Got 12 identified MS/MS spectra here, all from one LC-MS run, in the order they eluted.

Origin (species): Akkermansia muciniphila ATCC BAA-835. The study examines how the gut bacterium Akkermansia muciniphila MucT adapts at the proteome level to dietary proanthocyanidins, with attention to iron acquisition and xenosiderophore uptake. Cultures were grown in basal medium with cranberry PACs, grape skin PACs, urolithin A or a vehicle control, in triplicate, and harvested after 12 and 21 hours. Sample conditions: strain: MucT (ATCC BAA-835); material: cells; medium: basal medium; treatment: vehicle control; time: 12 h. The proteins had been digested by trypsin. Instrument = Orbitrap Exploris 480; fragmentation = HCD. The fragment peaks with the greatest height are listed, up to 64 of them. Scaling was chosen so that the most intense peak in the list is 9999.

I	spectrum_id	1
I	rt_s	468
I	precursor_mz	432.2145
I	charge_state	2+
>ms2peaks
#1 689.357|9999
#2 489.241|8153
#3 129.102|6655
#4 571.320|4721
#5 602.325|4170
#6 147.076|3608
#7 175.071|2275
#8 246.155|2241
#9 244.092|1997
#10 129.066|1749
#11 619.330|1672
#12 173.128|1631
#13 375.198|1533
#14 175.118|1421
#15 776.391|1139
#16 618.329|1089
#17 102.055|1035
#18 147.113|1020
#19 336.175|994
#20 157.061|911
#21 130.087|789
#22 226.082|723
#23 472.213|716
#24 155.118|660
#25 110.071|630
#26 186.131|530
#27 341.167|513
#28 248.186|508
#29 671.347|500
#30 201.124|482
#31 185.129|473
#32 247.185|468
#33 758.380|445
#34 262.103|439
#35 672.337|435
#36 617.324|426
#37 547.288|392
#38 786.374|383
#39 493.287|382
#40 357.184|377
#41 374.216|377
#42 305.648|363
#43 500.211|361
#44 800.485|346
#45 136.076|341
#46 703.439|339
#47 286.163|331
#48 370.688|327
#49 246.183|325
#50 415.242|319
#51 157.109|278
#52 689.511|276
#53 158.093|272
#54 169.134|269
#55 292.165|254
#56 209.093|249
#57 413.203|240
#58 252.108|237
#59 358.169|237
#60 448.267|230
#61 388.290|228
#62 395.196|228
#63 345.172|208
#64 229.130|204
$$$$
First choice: SSSLNEAR
Probability correct: 0.99
Other possibilities: none
Calculated mass: 862.4145 Da
Mass error: -0.0 ppm
Bonds covered: 7 of 7
Order taken from the database: none
Ion assignments: imm. E (102.055), a2+ (147.076), b2-H2O+ (157.061), y1-H2O+ (157.109), y1-NH3+ (158.093), int SL-CO (173.128), b2+ (175.071), y1+ (175.118), int SL (201.124), y2-NH3+ (229.130), b3-H2O+ (244.092), y2+ (246.155), b3+ (262.103), y6-H2O++ (336.175), y3-NH3+ (358.169), y3+ (375.198), y4+ (489.241), y5+ (602.325), y6-H2O+ (671.347), y6-NH3+ (672.337), y6+ (689.357), y7-H2O+ (758.380), y7+ (776.391)
Looks chimeric with: KINHPSEVLKK, charge 3, m/z 431.59; its peaks: y1+ (147.113), y3+ (388.290), b4+ (493.287), y6+ (703.439), y7+ (800.485)

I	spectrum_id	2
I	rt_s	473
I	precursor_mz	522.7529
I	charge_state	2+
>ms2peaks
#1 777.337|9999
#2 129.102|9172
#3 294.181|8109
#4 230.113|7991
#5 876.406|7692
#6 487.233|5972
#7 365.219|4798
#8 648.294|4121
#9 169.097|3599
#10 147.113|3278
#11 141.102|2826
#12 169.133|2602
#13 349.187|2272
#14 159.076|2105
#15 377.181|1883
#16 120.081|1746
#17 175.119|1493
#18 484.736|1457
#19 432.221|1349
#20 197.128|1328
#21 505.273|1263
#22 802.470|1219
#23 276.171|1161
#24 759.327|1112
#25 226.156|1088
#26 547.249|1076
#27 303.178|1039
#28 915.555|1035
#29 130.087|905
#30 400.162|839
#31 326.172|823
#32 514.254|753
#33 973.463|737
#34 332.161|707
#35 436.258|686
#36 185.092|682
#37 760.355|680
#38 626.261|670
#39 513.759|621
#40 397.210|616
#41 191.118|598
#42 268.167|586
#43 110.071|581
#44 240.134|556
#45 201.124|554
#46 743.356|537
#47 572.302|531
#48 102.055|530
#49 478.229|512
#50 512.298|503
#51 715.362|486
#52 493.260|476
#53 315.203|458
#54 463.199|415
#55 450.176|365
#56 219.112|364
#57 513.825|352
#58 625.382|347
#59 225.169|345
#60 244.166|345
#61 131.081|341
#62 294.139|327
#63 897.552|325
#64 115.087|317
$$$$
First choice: APVETDEQR
Probability correct: 0.99
Other possibilities: none
Calculated mass: 1043.4884 Da
Mass error: +2.8 ppm
Bonds covered: 8 of 8
Order taken from the database: none
Ion assignments: imm. E (102.055), a2+ (141.102), b2+ (169.097), y1+ (175.119), b3+ (268.167), y2+ (303.178), int PVE (326.172), b4+ (397.210), y3+ (432.221), y8-H2O++ (478.229), y8++ (487.233), y4+ (547.249), y5+ (648.294), y6-H2O+ (759.327), y6+ (777.337), y7+ (876.406), y8+ (973.463)

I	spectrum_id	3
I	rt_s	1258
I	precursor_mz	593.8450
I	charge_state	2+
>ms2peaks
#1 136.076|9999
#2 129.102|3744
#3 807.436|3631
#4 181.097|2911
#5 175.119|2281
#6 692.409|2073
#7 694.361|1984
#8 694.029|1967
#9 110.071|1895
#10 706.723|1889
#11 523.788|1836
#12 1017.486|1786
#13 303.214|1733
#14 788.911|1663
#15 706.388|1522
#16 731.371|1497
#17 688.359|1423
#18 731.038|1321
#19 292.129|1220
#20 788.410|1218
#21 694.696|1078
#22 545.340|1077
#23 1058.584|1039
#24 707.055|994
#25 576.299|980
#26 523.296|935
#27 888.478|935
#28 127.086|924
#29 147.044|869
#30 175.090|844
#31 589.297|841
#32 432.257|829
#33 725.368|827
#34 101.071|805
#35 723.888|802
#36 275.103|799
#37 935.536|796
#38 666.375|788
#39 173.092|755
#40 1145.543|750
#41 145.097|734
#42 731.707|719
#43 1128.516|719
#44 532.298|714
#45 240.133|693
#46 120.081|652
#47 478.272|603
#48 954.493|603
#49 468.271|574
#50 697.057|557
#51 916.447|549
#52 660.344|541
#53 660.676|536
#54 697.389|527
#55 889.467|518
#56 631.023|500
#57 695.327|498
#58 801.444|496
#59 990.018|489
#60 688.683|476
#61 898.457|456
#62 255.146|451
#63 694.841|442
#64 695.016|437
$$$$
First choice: KGLSIVADEVR
Probability correct: 0.90
Other possibilities: none
Calculated mass: 1185.6717 Da
Mass error: +3.1 ppm
Bonds covered: 6 of 10
Order taken from the database: G2-L3, A7-V10
Ion assignments: y1+ (175.119), y5+ (589.297), y6+ (688.359), y7+ (801.444), y8+ (888.478), y10+ (1058.584)
Looks chimeric with: YQTALTRTEEDQKDFLEKR, charge 4, m/z 593.55; its peaks: b2+ (292.129), y2+ (303.214), y3+ (432.257), y4+ (545.340), y5+ (692.409), y6+ (807.436), y7+ (935.536)

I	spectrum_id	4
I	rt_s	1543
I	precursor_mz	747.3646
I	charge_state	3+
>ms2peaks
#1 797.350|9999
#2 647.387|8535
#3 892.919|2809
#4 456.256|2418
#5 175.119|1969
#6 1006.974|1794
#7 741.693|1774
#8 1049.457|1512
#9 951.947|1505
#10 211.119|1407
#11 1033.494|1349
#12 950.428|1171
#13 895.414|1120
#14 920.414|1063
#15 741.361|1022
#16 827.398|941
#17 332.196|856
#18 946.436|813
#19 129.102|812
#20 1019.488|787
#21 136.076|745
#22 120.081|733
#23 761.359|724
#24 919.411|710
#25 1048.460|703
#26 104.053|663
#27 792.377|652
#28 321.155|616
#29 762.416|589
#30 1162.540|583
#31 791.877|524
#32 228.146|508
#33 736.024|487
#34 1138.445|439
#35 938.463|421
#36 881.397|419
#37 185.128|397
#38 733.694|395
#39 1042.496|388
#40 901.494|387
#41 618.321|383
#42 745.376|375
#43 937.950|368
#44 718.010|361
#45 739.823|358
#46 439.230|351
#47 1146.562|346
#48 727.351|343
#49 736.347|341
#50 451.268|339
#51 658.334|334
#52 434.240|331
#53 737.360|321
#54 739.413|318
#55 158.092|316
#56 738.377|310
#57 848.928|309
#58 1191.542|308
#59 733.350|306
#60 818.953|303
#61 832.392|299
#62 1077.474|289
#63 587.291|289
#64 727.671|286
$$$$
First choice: ARIDMASSNMNMRDPVLYR
Probability correct: 0.99
Other possibilities: none
Calculated mass: 2239.0660 Da
Mass error: +2.7 ppm
Bonds covered: 15 of 18
Order taken from the database: A1-R2, M12-R13, P15-V16
Ion assignments: imm. M (104.053), imm. Y (136.076), y1-NH3+ (158.092), y1+ (175.119), b2-NH3+ (211.119), b2+ (228.146), y2-NH3+ (321.155), y3-NH3+ (434.240), b4-NH3+ (439.230), y3+ (451.268), b4+ (456.256), b5+ (587.291), y5+ (647.387), b6+ (658.334), b7-H2O+ (727.351), b13++ (739.823), precursor-H2O+++ (741.361), precursor-NH3+++ (741.693), b7+ (745.376), y6+ (762.416), y13++ (791.877), y13++ isotope (792.377), b14++ (797.350), y14++ (827.398), b8+ (832.392), y15++ (892.919), b16++ (895.414), y7-NH3+ (901.494), b9+ (946.436), y16++ (950.428), b17++ (951.947), y17++ (1006.974), b18++ (1033.494), b10+ (1077.474), y9-NH3+ (1146.562), b11+ (1191.542)

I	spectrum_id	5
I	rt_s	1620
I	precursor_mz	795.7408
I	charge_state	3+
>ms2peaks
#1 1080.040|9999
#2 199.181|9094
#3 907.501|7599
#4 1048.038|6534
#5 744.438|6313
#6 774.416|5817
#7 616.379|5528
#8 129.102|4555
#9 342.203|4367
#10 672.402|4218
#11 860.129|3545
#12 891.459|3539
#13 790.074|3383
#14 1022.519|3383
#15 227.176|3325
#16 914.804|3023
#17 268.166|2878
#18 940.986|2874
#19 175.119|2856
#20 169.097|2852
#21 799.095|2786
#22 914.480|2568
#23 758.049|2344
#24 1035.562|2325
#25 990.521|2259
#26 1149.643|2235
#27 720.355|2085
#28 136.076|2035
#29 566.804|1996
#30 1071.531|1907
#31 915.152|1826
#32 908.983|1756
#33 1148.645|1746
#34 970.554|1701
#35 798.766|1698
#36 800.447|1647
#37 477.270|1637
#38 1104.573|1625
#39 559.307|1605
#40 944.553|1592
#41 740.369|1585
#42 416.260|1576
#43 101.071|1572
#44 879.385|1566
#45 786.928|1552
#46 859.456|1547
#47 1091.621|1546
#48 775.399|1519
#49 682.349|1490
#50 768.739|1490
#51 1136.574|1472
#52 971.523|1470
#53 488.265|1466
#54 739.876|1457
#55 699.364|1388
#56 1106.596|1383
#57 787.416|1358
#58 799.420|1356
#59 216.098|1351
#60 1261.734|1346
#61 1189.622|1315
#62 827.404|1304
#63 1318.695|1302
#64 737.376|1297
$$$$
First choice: LLDYVKREDM[+15.9949]AQYQSLIQR
Probability correct: 0.90
Other possibilities: none
Calculated mass: 2384.2158 Da
Mass error: -6.4 ppm
Bonds covered: 14 of 18
Order taken from the database: R7-D9, S15-L16, I17-Q18
Ion assignments: imm. Q (101.071), imm. Y (136.076), y1+ (175.119), a2+ (199.181), b2+ (227.176), b3+ (342.203), y3+ (416.260), b9++ (566.804), y5+ (616.379), y17+++ (720.355), b12++ (739.876), y6+ (744.438), y18+++ (758.049), precursor-CH4SO+++ (774.416), precursor-NH3+++ (790.074), y13++ (827.404), y14-CH4SO++ (859.456), y14++ (891.459), y7+ (907.501), y15-CH4SO++ (908.983), y15++ (940.986), y16-CH4SO++ (990.521), y16++ (1022.519), y8+ (1035.562), y17-CH4SO++ (1048.038), y17++ (1080.040), y18-CH4SO++ (1104.573), y9+ (1106.596), y18++ (1136.574)
Looks chimeric with: GGTILGTVNKGNFAIK, charge 2, m/z 795.46; its peaks: b3+ (216.098), y10+ (1091.621), y11+ (1148.645), y12+ (1261.734)

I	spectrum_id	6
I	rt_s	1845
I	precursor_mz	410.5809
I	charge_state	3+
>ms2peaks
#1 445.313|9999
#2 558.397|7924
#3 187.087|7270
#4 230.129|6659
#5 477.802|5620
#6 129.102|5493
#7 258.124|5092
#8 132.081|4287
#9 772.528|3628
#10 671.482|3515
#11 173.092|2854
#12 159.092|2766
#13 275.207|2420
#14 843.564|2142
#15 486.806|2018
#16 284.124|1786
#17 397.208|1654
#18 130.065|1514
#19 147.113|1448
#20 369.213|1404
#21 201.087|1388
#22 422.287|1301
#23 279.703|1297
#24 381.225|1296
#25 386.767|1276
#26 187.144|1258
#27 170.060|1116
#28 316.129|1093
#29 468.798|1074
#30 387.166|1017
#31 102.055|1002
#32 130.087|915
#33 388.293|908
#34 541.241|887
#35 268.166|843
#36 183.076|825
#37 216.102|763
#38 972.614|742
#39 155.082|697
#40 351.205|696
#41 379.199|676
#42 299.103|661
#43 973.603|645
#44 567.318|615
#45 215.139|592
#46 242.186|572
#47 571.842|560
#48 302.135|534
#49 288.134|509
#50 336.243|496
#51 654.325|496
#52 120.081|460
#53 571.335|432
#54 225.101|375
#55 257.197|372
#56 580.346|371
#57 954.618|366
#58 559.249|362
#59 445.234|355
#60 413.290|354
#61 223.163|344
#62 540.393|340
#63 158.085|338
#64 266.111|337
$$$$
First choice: AWEATLLGLKK
Probability correct: 0.99
Other possibilities: none
Calculated mass: 1228.7180 Da
Mass error: +2.4 ppm
Bonds covered: 9 of 10
Order taken from the database: A1-W2
Ion assignments: imm. E (102.055), y1-H2O+ (129.102), y1-NH3+ (130.087), y1+ (147.113), int AT-H2O (155.082), imm. W (159.092), int AT (173.092), int EA-H2O (183.076), int TL-CO (187.144), int EA (201.087), int TL (215.139), y4++ (223.163), a2+ (230.129), int LK (242.186), y2-H2O+ (257.197), b2+ (258.124), y2+ (275.207), y5++ (279.703), int EAT-H2O (284.124), int WE-CO (288.134), int EAT (302.135), int WE (316.129), y6++ (336.243), y7++ (386.767), b3+ (387.166), y3+ (388.293), y8++ (422.287), y4+ (445.313), y9-H2O++ (477.802), y9++ (486.806), b5-H2O+ (541.241), y5+ (558.397), b5+ (559.249), y10-NH3++ (571.335), y10-NH3++ isotope (571.842), b6-H2O+ (654.325), y6+ (671.482), y7+ (772.528), y8+ (843.564), y9+ (972.614)

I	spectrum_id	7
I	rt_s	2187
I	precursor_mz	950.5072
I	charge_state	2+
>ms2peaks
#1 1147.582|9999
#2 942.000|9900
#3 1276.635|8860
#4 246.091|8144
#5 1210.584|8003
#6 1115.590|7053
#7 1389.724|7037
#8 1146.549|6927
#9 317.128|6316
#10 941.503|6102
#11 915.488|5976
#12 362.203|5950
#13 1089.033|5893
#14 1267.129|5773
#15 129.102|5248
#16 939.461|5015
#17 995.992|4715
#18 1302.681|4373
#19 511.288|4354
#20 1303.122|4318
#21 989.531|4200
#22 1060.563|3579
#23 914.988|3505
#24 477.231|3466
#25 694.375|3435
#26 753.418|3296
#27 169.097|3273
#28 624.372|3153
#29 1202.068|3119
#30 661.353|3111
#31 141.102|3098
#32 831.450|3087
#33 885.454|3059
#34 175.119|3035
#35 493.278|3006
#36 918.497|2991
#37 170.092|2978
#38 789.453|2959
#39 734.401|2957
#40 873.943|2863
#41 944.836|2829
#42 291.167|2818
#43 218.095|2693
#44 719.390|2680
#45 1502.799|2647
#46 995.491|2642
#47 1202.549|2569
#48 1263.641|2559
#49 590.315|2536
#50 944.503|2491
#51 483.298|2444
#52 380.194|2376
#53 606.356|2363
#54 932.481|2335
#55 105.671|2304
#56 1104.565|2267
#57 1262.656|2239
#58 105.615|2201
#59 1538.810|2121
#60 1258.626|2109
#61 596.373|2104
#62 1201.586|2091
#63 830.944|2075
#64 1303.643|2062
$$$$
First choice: APAGTLLESAAEKALDASGK
Probability correct: 0.99
Other possibilities: none
Calculated mass: 1898.9949 Da
Mass error: +2.6 ppm
Bonds covered: 16 of 19
Order taken from the database: G4-T5, S18-K20
Ion assignments: y1-H2O+ (129.102), a2+ (141.102), b2+ (169.097), y3+ (291.167), y4+ (362.203), b5-H2O+ (380.194), y5+ (477.231), b6-H2O+ (493.278), b6+ (511.288), y6+ (590.315), a7+ (596.373), b7-H2O+ (606.356), b7+ (624.372), y7+ (661.353), b8+ (753.418), y8+ (789.453), y17++ (830.944), y17++ isotope (831.450), y19++ (914.988), y19++ isotope (915.488), y9+ (918.497), precursor-H2O++ (941.503), precursor-NH3++ (942.000), y10+ (989.531), y11+ (1060.563), y13-H2O+ (1258.626), y13+ (1276.635), y14+ (1389.724), y15+ (1502.799), b16+ (1538.810)

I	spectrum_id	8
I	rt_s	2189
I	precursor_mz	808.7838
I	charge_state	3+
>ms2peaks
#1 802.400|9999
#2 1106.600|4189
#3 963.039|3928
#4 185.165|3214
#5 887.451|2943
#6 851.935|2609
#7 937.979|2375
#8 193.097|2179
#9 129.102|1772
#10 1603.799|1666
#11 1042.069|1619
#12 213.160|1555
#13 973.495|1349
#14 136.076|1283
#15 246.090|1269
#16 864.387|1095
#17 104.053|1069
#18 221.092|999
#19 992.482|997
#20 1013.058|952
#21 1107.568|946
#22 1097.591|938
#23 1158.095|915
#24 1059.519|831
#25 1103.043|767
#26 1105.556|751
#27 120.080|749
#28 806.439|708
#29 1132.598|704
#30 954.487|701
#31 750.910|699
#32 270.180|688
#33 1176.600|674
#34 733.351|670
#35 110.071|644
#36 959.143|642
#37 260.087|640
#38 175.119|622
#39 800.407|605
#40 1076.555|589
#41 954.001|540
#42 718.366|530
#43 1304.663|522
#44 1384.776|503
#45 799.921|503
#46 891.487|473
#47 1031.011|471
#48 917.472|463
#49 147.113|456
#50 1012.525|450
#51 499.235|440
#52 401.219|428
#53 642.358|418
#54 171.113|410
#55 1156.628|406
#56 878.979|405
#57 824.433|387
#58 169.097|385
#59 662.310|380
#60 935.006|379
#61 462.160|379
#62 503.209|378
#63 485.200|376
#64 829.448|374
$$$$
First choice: LVEGTPAVILEAVSKDEANAAKAK
Probability correct: 0.90
Other possibilities: none
Calculated mass: 2423.3272 Da
Mass error: +1.0 ppm
Bonds covered: 8 of 23
Order taken from the database: L1-V2, G4-T5, P6-A7, I9-V13, S14-K15, D16-A23
Ion assignments: y1-H2O+ (129.102), y1+ (147.113), a2+ (185.165), b2+ (213.160), y16++ (829.448), y17++ (878.979), y9+ (917.472), y19++ (963.039), y21++ (1042.069), y22-H2O++ (1097.591), y22++ (1106.600), y11+ (1132.598)
Looks chimeric with: GYSGDATAVPAMQALKMATEEGAR, charge 3, m/z 809.06; its peaks: y1+ (175.119), b2+ (221.092), y6+ (662.310), y7+ (733.351), y8+ (864.387), y9+ (992.482), y11+ (1176.600), y12+ (1304.663), y15+ (1603.799)

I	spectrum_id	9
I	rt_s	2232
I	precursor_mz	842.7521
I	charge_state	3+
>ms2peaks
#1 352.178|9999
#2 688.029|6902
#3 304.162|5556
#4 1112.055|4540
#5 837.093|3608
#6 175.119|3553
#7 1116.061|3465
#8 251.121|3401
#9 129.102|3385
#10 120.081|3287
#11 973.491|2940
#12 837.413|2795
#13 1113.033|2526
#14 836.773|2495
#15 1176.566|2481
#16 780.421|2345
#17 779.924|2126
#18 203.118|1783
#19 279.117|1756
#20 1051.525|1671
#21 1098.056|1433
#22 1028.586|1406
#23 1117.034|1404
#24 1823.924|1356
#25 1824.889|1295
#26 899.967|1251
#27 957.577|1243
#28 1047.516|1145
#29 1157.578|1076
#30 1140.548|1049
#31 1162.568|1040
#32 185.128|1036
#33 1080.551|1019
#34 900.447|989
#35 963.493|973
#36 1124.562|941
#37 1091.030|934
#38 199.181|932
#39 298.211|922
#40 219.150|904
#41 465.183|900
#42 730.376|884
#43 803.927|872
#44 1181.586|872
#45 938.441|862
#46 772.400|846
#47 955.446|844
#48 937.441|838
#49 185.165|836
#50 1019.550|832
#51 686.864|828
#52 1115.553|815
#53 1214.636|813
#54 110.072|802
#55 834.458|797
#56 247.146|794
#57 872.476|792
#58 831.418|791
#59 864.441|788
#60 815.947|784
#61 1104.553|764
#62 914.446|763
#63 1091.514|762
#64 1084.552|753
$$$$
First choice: FMADVFASRESLAGILDNREER
Probability correct: 0.90
Other possibilities: none
Calculated mass: 2525.2333 Da
Mass error: +0.5 ppm
Bonds covered: 7 of 21
Order taken from the database: F1-M2, A3-D4, V5-E10, S11-D17, N18-R19
Ion assignments: imm. F (120.081), y1+ (175.119), int LA (185.128), int VF-CO (219.150), int VF (247.146), a2+ (251.121), b2+ (279.117), y2+ (304.162), y5++ (352.178), b4+ (465.183), y12++ (686.864), y15-NH3++ (864.441), y16-NH3++ (899.967), y7-NH3+ (914.446), y17-NH3++ (973.491), b19++ (1047.516), y19-NH3++ (1080.551), y9-NH3+ (1084.552), b20++ (1112.055), y20-H2O++ (1115.553), y20-NH3++ (1116.061), y20++ (1124.562), b21++ (1176.566), y21-NH3++ (1181.586), b17+ (1823.924)

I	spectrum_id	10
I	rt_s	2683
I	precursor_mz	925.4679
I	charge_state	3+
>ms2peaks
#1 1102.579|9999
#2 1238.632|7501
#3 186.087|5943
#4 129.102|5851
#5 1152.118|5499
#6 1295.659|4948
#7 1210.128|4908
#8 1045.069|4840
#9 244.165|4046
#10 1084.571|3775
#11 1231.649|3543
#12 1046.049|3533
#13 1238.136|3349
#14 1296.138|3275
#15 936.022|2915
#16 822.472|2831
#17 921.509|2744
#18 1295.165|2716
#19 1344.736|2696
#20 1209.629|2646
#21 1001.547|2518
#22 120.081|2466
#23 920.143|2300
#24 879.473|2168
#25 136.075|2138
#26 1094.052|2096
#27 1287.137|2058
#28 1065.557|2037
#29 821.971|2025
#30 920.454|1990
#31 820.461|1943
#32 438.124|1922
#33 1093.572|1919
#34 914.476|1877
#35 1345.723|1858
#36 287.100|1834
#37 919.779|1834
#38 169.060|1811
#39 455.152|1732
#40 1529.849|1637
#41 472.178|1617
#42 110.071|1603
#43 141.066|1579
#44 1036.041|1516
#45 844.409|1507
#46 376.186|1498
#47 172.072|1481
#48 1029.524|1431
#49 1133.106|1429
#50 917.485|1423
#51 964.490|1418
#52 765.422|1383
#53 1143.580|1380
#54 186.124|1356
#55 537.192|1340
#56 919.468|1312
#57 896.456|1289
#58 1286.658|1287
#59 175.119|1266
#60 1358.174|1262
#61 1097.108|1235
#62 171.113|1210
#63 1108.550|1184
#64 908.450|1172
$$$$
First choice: ANNGDVDSMLDLGKLFYTGSRLYPK
Probability correct: 0.99
Other possibilities: none
Calculated mass: 2773.3745 Da
Mass error: +2.6 ppm
Bonds covered: 17 of 24
Order taken from the database: A1-N2, G13-K14, G19-Y23, P24-K25
Ion assignments: imm. F (120.081), y1-H2O+ (129.102), imm. Y (136.075), b2-NH3+ (169.060), int LG (171.113), int NG (172.072), b2+ (186.087), int GK (186.124), y2+ (244.165), int NGD (287.100), b5-NH3+ (455.152), b5+ (472.178), y13++ (765.422), y7+ (820.461), y14++ (821.971), y14++ isotope (822.472), y15++ (879.473), precursor-H2O+++ (919.468), precursor-NH3+++ (919.779), y8+ (921.509), y16++ (936.022), y17++ (1001.547), y18-H2O++ (1036.041), y18++ (1045.069), y9+ (1084.571), y19-H2O++ (1093.572), y19-NH3++ (1094.052), y19++ (1102.579), y20-NH3++ (1143.580), y20++ (1152.118), y21++ (1209.629), y21++ isotope (1210.128), y10+ (1231.649), y22++ (1238.136), y22++ isotope (1238.632), y23-NH3++ (1286.658), y23++ (1295.165), y23++ isotope (1295.659), y11+ (1344.736), y13+ (1529.849)

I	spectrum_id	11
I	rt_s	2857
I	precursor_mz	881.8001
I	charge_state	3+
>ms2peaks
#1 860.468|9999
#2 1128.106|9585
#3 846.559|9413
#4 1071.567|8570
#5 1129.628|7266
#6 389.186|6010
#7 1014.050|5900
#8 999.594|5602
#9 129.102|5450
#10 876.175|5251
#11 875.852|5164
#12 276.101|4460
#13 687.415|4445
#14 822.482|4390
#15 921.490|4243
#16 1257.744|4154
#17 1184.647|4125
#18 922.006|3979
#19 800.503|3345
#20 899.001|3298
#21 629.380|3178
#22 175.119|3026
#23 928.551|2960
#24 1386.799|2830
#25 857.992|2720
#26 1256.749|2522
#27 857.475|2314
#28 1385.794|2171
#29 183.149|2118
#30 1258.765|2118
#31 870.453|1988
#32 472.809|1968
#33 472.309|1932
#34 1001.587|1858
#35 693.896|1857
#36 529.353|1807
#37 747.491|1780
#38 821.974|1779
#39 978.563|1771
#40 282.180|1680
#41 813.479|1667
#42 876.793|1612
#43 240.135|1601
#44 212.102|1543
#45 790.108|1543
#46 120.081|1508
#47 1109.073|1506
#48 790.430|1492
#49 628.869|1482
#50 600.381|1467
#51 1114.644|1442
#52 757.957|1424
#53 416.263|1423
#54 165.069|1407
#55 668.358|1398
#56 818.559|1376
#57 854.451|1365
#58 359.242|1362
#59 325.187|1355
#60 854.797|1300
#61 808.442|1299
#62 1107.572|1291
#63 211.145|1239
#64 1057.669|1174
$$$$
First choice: M[+15.9949]QIIDGKQVASQVLEEVERDIAR
Probability correct: 0.90
Other possibilities: none
Calculated mass: 2642.3698 Da
Mass error: +3.3 ppm
Bonds covered: 7 of 22
Order taken from the database: M1-Q2, G6-K7, Q8-D20, I21-A22
Ion assignments: y1+ (175.119), b2-CH4SO+ (212.102), b2+ (276.101), b3-CH4SO+ (325.187), y3+ (359.242), b3+ (389.186), precursor-CH4SO+++ (860.468), y16++ (921.490), y18++ (1014.050), y19++ (1071.567), y20++ (1128.106), y21++ (1184.647)

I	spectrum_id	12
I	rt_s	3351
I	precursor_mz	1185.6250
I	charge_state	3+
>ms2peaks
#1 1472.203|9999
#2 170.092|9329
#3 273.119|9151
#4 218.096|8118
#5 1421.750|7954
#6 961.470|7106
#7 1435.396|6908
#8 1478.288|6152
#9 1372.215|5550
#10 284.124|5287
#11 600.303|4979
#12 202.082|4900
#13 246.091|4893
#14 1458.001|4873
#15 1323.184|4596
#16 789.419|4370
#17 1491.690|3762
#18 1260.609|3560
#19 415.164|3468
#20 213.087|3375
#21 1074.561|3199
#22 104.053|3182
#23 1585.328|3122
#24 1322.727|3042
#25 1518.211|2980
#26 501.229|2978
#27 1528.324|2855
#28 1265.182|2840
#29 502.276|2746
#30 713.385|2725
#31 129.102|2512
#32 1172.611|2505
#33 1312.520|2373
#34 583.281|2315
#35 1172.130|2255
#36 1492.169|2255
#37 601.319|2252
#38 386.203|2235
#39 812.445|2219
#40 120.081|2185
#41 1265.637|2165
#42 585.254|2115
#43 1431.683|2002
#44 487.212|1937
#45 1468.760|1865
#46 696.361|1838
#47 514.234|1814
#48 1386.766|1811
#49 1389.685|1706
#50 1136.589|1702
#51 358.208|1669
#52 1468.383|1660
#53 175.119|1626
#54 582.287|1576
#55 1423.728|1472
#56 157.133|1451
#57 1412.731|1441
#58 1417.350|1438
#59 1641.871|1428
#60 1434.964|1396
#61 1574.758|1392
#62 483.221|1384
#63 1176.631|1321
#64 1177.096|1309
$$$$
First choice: SNAIDVIVVDSVAALVTKQELEGEIGDSTVGAQAR
Probability correct: 0.99
Other possibilities: none
Calculated mass: 3553.8475 Da
Mass error: +1.6 ppm
Bonds covered: 18 of 34
Order taken from the database: S1-N2, V9-D10, S11-V12, A14-L21, G26-D27, S28-V30, G31-A34
Ion assignments: y1+ (175.119), b2+ (202.082), b3+ (273.119), a4+ (358.208), b4+ (386.203), b5-H2O+ (483.221), b5+ (501.229), y5+ (502.276), b6-H2O+ (582.287), b6-NH3+ (583.281), b6+ (600.303), b7-NH3+ (696.361), b7+ (713.385), y8+ (789.419), b8+ (812.445), y10+ (961.470), y11+ (1074.561), y22++ (1136.589), y23++ (1172.130), b23++ (1176.631), y13+ (1260.609), y25++ (1265.182), y27++ (1372.215), y14+ (1389.685), y28-H2O++ (1412.731), y28++ (1421.750), b29-H2O++ (1468.760), y29++ (1478.288), y31++ (1585.328), y32++ (1641.871)